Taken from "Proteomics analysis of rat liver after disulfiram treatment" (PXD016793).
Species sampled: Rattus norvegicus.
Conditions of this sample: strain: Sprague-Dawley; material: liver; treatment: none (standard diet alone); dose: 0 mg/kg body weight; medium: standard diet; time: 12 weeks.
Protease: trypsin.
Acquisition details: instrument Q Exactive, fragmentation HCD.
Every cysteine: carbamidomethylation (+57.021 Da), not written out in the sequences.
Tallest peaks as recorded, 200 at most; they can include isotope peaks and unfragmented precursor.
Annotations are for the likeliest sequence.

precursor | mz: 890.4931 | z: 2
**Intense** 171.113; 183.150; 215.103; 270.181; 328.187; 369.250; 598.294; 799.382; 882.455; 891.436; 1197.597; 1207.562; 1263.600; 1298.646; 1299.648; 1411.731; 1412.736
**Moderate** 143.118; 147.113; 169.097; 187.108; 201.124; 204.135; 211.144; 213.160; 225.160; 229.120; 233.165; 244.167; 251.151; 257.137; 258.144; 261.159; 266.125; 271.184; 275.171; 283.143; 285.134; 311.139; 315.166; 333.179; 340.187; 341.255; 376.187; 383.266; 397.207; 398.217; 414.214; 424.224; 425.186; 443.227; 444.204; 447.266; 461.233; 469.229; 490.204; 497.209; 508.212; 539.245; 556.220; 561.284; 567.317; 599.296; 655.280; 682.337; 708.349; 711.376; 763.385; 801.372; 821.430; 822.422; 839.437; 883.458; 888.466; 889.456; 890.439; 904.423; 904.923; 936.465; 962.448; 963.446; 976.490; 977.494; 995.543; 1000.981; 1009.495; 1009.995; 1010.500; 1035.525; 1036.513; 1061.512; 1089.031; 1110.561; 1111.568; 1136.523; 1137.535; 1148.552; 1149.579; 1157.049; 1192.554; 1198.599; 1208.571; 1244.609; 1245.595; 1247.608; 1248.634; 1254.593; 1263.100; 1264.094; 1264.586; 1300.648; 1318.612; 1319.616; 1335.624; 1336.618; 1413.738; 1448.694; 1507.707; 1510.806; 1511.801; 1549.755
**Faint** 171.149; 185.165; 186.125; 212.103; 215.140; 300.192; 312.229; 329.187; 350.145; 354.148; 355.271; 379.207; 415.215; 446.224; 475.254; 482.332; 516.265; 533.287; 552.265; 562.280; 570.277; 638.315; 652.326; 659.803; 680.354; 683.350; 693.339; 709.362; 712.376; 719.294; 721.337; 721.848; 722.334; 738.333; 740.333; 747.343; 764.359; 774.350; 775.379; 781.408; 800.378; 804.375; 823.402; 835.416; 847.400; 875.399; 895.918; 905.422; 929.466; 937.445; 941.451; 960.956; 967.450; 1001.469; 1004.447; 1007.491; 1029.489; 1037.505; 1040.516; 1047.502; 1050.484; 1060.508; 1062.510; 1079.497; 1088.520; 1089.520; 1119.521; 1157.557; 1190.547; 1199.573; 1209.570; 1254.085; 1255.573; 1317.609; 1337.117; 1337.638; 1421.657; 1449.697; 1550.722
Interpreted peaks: y1 +K 147.113, y5 567.317, y6 +D 682.337, y7 +V 781.408, y8 +T 882.455, y9 +I 995.543, y10 +D 1110.561, y11 +S 1197.597, y12 +T 1298.646, y13 +I 1411.731, y14 +V 1510.806, b2 +VA 171.113, b3 +V 270.181, b4 +V 369.250, b5 +I 482.332, a2 143.118, a4 341.255, int. VVI 312.229, int. AVVI 383.266, b3 iso1 271.184, y8 iso1 883.458, y10 iso1 1111.568, y11 iso1 1198.599, y12 iso1 1299.648, y12 iso2 1300.648, y13 iso1 1412.736, y13 iso2 1413.738, y14 iso1 1511.801
Sequences that fit:
1. VAVVITSDITVDSSFVK 99%
Mods: none | Calculated mass: 1778.9666 Da | Cleavages seen: 12 of 16 | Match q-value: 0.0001 | Source protein: Microsomal triglyceride transfer protein large subunit (Mttp, D4A1W8) | Location: 782-798 | Organism: Rattus norvegicus
Likely co-fragmented peptide: VDLFYLHFPDHGTPIEETLQACHQLHQEGK, 4+, precursor 890.69. Ions: y2 204.135, b2 215.103, b3 328.187, y3 333.179, y4 461.233, b4 475.254, y5 598.294, b5 638.315, y6 711.376, y7 839.437, b7 888.466, y8 976.490, b8 1035.525, y9 1136.523, y10 1207.562, b10 1247.608, y11 1335.624, y13 1549.755